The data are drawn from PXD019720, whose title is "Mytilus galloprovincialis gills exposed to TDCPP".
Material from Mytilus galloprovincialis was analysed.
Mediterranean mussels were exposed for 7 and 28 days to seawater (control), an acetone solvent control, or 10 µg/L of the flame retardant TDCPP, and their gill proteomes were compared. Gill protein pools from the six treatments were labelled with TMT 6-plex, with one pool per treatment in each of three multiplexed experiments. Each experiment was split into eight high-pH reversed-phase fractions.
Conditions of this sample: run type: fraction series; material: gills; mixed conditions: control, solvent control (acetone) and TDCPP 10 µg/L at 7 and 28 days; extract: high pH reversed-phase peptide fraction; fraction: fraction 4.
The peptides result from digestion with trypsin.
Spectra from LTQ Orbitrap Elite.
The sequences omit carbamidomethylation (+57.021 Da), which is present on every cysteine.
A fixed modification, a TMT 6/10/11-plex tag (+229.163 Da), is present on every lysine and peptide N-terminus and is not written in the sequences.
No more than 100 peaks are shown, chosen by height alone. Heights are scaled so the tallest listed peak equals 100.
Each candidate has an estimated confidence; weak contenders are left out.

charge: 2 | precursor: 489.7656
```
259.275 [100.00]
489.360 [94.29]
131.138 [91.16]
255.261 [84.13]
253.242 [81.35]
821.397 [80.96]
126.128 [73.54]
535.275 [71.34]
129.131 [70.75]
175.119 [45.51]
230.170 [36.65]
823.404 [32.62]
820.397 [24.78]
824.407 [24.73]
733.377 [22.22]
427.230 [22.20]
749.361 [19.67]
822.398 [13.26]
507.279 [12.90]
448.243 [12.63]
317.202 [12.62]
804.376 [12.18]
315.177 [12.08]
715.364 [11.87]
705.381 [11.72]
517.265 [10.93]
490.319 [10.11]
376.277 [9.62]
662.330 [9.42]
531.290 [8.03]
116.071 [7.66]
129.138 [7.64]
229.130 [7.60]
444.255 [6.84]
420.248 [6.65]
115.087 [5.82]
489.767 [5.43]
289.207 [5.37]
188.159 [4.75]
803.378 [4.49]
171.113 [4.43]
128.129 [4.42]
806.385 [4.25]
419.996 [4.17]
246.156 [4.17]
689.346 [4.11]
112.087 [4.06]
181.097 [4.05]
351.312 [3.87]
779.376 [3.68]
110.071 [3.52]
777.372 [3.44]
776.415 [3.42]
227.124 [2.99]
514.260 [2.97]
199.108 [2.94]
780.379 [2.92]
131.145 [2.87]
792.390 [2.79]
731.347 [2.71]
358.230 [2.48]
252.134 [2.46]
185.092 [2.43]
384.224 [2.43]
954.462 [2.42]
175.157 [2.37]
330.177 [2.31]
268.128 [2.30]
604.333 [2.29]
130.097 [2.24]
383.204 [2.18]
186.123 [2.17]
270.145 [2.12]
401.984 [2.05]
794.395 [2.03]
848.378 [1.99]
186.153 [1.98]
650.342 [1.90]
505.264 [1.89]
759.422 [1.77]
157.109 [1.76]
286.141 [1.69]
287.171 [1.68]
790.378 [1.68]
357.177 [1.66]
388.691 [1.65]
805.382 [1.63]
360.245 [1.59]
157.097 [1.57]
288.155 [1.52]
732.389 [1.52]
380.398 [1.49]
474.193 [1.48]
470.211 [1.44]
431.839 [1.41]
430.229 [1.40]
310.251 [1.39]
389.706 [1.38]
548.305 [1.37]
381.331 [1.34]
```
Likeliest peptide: SMSPTAR
Match confidence: good
Modified residues: only the fixed ones | Calculated mass: 977.5167 Da | Backbone bonds with an ion: 5 of 6 | Protein: Rootletin (MGAL_10B030738, A0A8B6DTX0) | Taxon: Mytilus galloprovincialis | Residues the ladder does not order: P4-T5
Labelled peaks:
  175.119 y1
  246.156 y2
  444.255 y4
  531.290 y5
  662.330 y6
  317.202 b1
  448.243 b2
  535.275 b3
  733.377 b5
  157.109 y1-18
  229.130 y2-17
  330.177 y3-17
  427.230 y4-17
  514.260 y5-17
  430.229 b2-18
  517.265 b3-18
  715.364 b5-18
  289.207 a1
  420.248 a2
  507.279 a3
  705.381 a5
  489.767 p(2+)
  252.134 internal PTA-18
  268.128 internal SPT-18
  270.145 internal PTA
  286.141 internal SPT
  357.177 internal SPTA
  112.087 imm R-17
  230.170 whole tag
  126.128 reporter ion
  128.129 reporter ion
  129.131 reporter ion
  129.138 reporter ion
  131.138 reporter ion
  131.145 reporter ion